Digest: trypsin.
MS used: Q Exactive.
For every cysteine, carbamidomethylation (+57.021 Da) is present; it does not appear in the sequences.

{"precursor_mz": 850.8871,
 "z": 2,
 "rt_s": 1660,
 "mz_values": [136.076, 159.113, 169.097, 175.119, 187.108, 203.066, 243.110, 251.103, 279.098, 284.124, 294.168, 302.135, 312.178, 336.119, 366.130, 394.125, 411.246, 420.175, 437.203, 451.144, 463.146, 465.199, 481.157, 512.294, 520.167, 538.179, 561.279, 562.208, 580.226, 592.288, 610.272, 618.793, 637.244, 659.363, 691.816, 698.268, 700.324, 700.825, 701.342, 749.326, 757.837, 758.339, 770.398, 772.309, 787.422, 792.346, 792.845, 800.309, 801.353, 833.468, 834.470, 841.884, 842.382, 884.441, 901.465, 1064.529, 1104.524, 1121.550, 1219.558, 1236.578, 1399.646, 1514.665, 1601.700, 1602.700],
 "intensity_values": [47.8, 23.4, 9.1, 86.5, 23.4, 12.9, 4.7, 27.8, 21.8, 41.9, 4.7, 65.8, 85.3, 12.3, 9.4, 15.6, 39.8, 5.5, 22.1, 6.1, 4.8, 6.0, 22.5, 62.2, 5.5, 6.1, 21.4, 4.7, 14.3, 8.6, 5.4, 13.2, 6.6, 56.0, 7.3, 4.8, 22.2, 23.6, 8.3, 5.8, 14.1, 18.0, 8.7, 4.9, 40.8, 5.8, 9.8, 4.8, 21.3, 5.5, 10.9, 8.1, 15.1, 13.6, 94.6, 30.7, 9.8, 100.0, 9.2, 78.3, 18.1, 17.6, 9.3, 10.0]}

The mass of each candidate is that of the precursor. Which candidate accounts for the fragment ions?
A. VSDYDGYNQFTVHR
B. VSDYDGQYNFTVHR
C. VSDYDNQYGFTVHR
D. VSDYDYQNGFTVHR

A: VSDYDGYNQFTVHR.

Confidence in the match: 99%
Peak assignments: y1 = 175.119; y2 = 312.178; y3 = 411.246; y4 = 512.294; y5 = 659.363; y6 = 787.422; y7 = 901.465; y8 = 1064.529; y9 = 1121.550; y9++ = 561.279; y10 = 1236.578; y10++ = 618.793; y11 = 1399.646; y11++ = 700.324; y12 = 1514.665; y12++ = 757.837; y13 = 1601.700; y13++ = 801.353; b2 = 187.108; b3 = 302.135; b4 = 465.199; b5 = 580.226; b6 = 637.244; b7 = 800.309; y2-H2O = 294.168; y6-NH3 = 770.398; y7-NH3 = 884.441; y9-NH3 = 1104.524; y10-NH3 = 1219.558; y11-NH3++ = 691.816; y12-NH3++ = 749.326; y13-H2O++ = 792.346; y13-NH3++ = 792.845; b2-H2O = 169.097; b3-H2O = 284.124; a2 = 159.113; a4 = 437.203; a7 = 772.309; parent-H2O++ = 841.884; parent-NH3++ = 842.382; internal SD = 203.066; internal NQ = 243.110; internal DY-CO = 251.103; internal DY = 279.098; internal YDG = 336.119; internal SDY = 366.130; internal DYD = 394.125; internal DYDG = 451.144; internal SDYD = 481.157; immonium Y = 136.076; y11++ isotope = 700.825; y12++ isotope = 758.339; y13 isotope = 1602.700